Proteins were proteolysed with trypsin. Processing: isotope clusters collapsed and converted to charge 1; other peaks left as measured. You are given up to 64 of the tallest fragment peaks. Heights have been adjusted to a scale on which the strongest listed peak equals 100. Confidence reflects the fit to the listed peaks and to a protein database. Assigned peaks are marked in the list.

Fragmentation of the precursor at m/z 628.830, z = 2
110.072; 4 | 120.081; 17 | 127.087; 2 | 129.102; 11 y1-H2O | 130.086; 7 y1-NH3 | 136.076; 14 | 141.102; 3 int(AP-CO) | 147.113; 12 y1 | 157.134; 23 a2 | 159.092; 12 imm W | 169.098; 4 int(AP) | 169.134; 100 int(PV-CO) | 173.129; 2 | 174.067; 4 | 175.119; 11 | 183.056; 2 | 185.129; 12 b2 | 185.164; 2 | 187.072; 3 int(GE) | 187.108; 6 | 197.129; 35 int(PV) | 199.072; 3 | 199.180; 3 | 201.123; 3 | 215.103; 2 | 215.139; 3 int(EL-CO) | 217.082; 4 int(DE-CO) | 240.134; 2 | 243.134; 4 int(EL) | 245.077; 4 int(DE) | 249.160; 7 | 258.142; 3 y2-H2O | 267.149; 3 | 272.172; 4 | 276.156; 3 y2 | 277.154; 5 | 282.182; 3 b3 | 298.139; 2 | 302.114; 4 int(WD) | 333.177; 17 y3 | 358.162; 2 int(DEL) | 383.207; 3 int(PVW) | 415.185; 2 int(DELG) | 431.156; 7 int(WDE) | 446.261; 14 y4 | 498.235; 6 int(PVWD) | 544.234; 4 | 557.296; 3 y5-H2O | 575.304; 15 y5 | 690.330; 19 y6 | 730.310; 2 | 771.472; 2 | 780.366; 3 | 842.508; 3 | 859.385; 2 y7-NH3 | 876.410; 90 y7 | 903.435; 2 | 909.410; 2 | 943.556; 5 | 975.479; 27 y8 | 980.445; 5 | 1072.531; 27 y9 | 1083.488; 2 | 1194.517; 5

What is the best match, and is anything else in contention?
LAPVWDELGEK
Assignment confidence: very strong
Alternatives: -